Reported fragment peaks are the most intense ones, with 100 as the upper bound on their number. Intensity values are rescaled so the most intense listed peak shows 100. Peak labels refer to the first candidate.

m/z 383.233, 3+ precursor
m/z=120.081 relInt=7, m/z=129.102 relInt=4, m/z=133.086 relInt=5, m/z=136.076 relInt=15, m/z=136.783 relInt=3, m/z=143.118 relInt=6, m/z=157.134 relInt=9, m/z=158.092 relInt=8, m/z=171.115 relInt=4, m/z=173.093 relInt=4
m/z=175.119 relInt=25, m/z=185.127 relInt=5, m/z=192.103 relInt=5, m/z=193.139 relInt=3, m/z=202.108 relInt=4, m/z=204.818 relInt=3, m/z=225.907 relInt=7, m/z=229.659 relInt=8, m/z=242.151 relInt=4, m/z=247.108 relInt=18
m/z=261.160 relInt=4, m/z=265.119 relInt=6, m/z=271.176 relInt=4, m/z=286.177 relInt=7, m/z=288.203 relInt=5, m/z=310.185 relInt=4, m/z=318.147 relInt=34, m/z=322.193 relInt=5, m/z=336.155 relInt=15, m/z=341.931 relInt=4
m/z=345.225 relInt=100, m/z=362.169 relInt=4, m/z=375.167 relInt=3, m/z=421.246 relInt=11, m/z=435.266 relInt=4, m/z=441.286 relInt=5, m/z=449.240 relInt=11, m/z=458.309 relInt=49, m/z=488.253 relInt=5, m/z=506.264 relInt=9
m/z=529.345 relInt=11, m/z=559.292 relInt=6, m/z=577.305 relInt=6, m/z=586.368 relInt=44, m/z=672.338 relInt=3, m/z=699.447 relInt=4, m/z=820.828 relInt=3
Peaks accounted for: 175.119 [y1 +R]; 288.203 [y2 +L]; 345.225 [y3 +G]; 458.309 [y4 +L]; 229.659 [y4^2]; 529.345 [y5 +A]; 586.368 [y6 +G]; 699.447 [y7 +I]; 265.119 [b2 +YT]; 336.155 [b3 +A]; 449.240 [b4 +L]; 158.092 [y1-NH3]; 271.176 [y2-NH3]; 441.286 [y4-NH3]; 247.108 [b2-H2O]; 318.147 [b3-H2O]; 421.246 [a4]; 143.118 [internal IG-CO]; 157.134 [internal AL-CO]; 171.115 [internal IG]; 173.093 [internal TA]; 185.127 [internal AL]; 242.151 [internal IGA]; 286.177 [internal TAL]; 136.076 [immonium Y]
Proposed peptide: YTALIGALGLR [99%]
Elemental formula: C53H90N14O14

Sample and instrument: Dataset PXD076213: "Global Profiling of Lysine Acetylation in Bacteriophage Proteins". Protein cleavage by trypsin. MS instrument: Q Exactive HF | fragmentation: HCD.